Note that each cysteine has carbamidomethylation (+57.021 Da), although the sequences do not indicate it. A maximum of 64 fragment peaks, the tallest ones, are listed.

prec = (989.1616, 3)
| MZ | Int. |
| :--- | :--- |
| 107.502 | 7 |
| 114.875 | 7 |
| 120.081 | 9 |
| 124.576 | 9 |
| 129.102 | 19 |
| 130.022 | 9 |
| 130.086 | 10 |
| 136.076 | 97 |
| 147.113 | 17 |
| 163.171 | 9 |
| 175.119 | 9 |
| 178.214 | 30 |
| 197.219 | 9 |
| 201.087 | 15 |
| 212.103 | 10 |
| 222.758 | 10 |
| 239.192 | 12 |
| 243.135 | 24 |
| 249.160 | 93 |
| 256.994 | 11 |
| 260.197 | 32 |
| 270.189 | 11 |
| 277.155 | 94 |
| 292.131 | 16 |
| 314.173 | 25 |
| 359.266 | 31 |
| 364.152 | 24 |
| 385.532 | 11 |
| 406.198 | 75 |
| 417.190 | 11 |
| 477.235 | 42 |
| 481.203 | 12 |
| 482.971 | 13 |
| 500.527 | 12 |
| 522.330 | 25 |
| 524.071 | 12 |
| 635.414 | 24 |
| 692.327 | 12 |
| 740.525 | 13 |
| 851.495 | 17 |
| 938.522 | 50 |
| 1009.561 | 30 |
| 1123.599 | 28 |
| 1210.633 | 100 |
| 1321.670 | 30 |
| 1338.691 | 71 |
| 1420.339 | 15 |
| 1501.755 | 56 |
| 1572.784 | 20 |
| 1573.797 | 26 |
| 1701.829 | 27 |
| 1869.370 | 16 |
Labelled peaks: y(1) (147.113), y(2) (260.197), y(3) (359.266), y(4) (522.330), y(5) (635.414), y(7) (851.495), y(8) (938.522), y(9) (1009.561), y(10) (1123.599), y(11) (1210.633), y(12) (1338.691), y(13) (1501.755), y(14) (1572.784), y(15) (1701.829), y(1)-H2O (129.102), y(1)-NH3 (130.086), y(12)-NH3 (1321.670), internal-EA (201.087), internal-LE (243.135), internal-YL-CO (249.160), internal-YL (277.155), internal-YQ (292.131), internal-LEA (314.173), internal-EAY (364.152), internal-YLE (406.198), internal-FLES (477.235), imm. F (120.081), imm. Y (136.076), y(14) 13C (1573.797)
Call: (ac)-ELFLESARYLEAYQSNASSELYVIK, 0.99
Mods: acetylation on the N-terminus
Chemical formula: C135H205N31O44
Monoisotopic mass: 2964.4757 Da
Intensity explained: 81%

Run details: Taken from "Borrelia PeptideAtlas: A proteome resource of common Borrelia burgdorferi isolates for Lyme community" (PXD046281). Source species: Borreliella burgdorferi. Recorded for this sample: run type: fraction series; strain: B31-5A4; extract: total proteome, high pH reversed-phase fractionation; fraction: fraction 2.